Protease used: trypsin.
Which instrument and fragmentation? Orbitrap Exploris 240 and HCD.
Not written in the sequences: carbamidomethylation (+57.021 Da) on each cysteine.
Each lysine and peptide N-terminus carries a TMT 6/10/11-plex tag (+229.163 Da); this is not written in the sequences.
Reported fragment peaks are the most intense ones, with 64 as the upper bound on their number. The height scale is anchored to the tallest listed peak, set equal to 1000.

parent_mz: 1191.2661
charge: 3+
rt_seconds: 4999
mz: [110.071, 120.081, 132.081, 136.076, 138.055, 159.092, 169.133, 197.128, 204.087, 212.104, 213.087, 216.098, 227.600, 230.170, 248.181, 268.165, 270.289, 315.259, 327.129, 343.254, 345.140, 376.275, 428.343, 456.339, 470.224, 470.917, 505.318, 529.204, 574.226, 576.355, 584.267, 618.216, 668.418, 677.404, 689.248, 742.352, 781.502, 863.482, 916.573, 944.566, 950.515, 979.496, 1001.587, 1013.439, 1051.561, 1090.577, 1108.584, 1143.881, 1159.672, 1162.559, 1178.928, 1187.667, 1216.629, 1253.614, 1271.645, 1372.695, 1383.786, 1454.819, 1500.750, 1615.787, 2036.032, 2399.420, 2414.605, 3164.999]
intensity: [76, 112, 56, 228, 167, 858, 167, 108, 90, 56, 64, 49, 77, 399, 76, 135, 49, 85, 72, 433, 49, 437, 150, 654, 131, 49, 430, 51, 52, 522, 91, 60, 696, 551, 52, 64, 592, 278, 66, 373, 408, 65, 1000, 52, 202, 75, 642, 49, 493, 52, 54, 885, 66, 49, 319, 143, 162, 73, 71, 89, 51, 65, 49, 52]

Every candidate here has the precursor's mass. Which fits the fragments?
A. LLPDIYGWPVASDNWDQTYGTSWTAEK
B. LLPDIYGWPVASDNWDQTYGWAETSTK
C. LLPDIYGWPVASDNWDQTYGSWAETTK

Chosen: A (LLPDIYGWPVASDNWDQTYGTSWTAEK). b and y ions with a match: 21 for A, 16 for B and 16 for C.

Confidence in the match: 99%
Fragment matches: Y immonium (136.076), W immonium (159.092), internal PV-CO (169.133), internal PV (197.128), internal PD (213.087), cleaved tag (230.170), internal PVA (268.165), a1+ (315.259), internal DQT-H2O (327.129), b1+ (343.254), internal DQT (345.140), y1+ (376.275), a2+ (428.343), b2+ (456.339), internal PVASD (470.224), y2+ (505.318), y3+ (576.355), internal PVASDN (584.267), b4+ (668.418), y4+ (677.404), b5+ (781.502), y5+ (863.482), a6+ (916.573), b6+ (944.566), y6+ (950.515), b7+ (1001.587), y7+ (1051.561), y8-H2O+ (1090.577), y8+ (1108.584), a8+ (1159.672), b8+ (1187.667), y9+ (1271.645), y10+ (1372.695), b10+ (1383.786), b11+ (1454.819), y11+ (1500.750), y12+ (1615.787)